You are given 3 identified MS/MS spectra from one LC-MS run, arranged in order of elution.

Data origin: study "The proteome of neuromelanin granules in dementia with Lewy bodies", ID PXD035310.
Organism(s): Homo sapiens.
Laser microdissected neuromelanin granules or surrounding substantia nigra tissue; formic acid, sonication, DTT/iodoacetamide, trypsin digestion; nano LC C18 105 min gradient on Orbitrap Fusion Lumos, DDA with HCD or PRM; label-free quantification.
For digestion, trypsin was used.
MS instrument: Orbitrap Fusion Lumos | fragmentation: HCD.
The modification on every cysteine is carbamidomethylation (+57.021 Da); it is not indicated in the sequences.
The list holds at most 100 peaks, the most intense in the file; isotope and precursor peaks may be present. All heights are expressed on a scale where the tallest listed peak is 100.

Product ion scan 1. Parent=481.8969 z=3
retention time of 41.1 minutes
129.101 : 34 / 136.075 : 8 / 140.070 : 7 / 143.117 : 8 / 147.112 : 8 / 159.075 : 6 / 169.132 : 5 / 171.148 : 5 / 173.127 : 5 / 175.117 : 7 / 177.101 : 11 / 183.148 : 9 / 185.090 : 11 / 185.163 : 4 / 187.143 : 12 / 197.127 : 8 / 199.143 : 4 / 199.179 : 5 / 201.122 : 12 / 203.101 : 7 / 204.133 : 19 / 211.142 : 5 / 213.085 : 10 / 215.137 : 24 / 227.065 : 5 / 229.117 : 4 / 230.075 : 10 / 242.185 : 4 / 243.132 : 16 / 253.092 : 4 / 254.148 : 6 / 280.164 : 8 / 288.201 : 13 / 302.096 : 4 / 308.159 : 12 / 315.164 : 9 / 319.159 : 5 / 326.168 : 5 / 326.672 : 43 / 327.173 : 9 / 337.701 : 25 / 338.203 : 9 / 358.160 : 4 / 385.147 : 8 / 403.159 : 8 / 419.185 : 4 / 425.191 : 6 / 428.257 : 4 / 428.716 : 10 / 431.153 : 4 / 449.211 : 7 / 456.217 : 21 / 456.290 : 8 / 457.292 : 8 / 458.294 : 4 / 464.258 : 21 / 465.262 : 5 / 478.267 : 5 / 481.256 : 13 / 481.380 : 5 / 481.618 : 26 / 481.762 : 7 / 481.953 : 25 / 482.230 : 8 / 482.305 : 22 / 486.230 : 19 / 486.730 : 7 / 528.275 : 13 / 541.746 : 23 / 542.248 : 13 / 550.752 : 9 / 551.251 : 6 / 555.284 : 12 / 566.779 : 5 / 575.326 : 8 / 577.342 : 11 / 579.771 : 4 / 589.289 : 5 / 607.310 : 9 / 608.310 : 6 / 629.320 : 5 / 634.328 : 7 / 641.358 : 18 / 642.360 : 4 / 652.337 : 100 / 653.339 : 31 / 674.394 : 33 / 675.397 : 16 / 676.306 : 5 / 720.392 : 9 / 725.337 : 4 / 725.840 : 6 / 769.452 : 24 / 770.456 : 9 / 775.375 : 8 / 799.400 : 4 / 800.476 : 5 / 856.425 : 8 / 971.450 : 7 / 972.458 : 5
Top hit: ETLEDGFPVHDGK
ID confidence: 0.99
Modified residues: none; Precursor mass error: +0.8 ppm; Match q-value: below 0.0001; Protein match: Heme oxygenase 2 (HMOX2, P30519); Residues: 247-259
Fragment matches: 147.112 (y1); 204.133 (y2); 319.159 (y3); 456.217 (y4); 555.284 (y5); 652.337 (y6); 326.672 (y6(2+)); 799.400 (y7); 856.425 (y8); 428.716 (y8(2+)); 971.450 (y9); 486.230 (y9(2+)); 550.752 (y10(2+)); 129.101 (y1-18); 634.328 (y6-18); 541.746 (y10-18(2+)); 213.085 (b2-18); 326.168 (b3-18); 203.101 (a2); 302.096 (int EDG); 358.160 (int LED); 449.211 (int PVHD); 481.256 (int FPVH); 327.173 (y6(2+) 13C); 486.730 (y9(2+) 13C); 542.248 (y10-18(2+) 13C); 551.251 (y10(2+) 13C); 653.339 (y6 13C); 972.458 (y9 13C)

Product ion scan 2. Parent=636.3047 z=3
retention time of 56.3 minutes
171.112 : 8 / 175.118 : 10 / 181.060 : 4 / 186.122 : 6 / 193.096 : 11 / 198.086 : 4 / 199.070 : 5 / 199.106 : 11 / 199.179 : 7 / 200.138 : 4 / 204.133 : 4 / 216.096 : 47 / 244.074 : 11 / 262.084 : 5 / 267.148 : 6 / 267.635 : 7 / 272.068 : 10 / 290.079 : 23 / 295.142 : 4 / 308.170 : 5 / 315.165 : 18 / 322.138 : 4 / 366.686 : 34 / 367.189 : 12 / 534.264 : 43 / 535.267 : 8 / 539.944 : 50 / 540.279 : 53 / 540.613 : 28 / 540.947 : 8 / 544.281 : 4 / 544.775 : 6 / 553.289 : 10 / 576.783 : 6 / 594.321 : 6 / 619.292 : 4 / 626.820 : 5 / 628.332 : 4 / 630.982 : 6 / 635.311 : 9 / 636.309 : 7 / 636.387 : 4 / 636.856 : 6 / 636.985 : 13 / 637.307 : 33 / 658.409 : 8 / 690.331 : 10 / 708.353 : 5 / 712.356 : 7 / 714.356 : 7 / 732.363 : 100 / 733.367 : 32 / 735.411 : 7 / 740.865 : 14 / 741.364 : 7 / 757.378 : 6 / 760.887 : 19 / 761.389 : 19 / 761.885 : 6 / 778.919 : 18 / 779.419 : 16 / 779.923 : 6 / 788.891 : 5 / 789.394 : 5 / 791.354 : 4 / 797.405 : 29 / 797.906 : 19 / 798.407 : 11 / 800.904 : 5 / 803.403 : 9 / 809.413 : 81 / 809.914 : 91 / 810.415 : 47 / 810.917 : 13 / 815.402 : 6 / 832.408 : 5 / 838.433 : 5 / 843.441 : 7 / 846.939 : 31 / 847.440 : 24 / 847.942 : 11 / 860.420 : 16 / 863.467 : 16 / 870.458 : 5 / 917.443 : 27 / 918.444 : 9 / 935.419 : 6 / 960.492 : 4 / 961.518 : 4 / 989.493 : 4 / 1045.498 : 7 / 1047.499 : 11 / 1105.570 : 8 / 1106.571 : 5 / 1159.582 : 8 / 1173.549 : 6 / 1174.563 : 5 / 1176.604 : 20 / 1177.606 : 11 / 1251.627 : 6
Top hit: ECPPDTYLSIHQVYGK
ID confidence: 0.90
Modified residues: only the fixed ones; Precursor mass error: -0.4 ppm; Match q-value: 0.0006; Protein match: Endosome/lysosome-associated apoptosis and autophagy regulator family member 2 (ELAPOR2, A8MWY0); Residues: 636-651
Fragment matches: 204.133 (y2); 594.321 (y5); 712.356 (y12(2+)); 760.887 (y13(2+)); 809.413 (y14(2+)); 539.944 (y14(3+)); 290.079 (b2); 186.122 (y2-18); 714.356 (y6-17); 800.904 (y14-17(2+)); 272.068 (b2-18); 262.084 (a2); 540.279 (y14(3+) 13C); 540.613 (y14(3+) 13C2); 540.947 (y14(3+) 13C3); 761.389 (y13(2+) 13C); 761.885 (y13(2+) 13C2); 809.914 (y14(2+) 13C); 810.415 (y14(2+) 13C2); 810.917 (y14(2+) 13C3)

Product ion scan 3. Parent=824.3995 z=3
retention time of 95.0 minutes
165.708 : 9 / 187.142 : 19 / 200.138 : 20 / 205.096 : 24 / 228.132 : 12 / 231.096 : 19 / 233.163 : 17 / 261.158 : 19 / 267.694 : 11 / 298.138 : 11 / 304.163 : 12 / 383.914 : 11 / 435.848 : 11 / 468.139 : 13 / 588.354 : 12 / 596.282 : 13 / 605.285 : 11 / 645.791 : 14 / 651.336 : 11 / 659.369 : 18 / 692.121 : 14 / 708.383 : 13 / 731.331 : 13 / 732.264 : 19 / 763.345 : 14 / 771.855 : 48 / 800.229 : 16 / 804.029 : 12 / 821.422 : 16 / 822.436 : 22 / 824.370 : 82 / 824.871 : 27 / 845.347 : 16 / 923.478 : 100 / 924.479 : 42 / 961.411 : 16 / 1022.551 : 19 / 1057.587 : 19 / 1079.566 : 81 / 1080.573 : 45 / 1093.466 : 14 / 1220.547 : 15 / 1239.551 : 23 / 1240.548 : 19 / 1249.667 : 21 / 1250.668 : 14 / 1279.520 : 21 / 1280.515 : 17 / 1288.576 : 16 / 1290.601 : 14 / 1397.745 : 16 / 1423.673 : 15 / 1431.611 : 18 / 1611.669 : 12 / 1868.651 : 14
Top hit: TEEAGDEIETFGLGVTYEQALAK
ID confidence: 0.90
Modified residues: none; Precursor mass error: +0.6 ppm; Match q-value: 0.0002; Protein match: Microtubule-associated protein 2 (MAP2, P11137); Residues: 980-1002
Fragment matches: 659.369 (y6); 822.436 (y7); 923.478 (y8); 1022.551 (y9); 1079.566 (y10); 1249.667 (y12); 231.096 (b2); 732.264 (b7); 845.347 (b8); 1279.520 (b12); 200.138 (y2-18); 1431.611 (b14-18); 228.132 (int GLG); 924.479 (y8 13C); 1080.573 (y10 13C); 1250.668 (y12 13C); 1280.515 (b12 13C)